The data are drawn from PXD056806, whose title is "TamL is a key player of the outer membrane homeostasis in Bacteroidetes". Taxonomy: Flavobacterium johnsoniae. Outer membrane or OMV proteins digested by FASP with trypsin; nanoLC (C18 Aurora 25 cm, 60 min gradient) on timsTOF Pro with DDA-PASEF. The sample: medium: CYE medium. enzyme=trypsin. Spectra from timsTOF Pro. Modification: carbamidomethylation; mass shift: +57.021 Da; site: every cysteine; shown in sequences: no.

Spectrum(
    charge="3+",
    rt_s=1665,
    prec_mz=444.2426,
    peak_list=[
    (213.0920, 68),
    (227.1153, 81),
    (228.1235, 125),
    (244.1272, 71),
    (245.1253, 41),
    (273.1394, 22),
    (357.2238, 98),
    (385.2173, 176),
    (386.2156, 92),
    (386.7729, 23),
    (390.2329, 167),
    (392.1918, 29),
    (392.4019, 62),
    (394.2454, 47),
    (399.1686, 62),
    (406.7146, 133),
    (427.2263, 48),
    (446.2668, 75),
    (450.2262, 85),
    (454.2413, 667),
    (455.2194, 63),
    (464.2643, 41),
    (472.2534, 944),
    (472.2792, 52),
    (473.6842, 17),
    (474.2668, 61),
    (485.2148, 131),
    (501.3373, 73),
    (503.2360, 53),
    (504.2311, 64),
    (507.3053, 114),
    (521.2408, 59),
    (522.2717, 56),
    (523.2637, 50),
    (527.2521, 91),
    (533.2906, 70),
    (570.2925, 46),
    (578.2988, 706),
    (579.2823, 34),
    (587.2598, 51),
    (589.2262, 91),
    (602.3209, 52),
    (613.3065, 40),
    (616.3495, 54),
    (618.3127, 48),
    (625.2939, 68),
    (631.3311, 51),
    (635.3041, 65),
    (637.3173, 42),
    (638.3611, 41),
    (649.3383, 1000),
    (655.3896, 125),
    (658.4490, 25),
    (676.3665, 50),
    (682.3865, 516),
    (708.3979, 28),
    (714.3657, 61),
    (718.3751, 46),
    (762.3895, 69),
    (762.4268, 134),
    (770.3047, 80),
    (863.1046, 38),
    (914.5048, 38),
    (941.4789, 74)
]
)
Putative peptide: RDLSPLAGMDKK
Probability correct: 99%
Calculated monoisotopic mass: 1329.7075 Da | Backbone bonds with an ion: 6 of 11 | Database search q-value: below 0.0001 | Organism: Flavobacterium johnsoniae | Observed mass: 1329.706 Da | Order not fixed by the main ion series: R1-L3, G8-M9, D10-K12
Fragment annotation: 244.1272 (int. DK) | 357.2238 (a3) | 385.2173 (b3) | 390.2329 (y3) | 454.2413 (b4-H2O) | 455.2194 (b4-NH3) | 472.2534 (b4) | 578.2988 (y5) | 631.3311 (y6-H2O) | 649.3383 (y6) | 682.3865 (b6) | 762.4268 (y7) | 941.4789 (b9)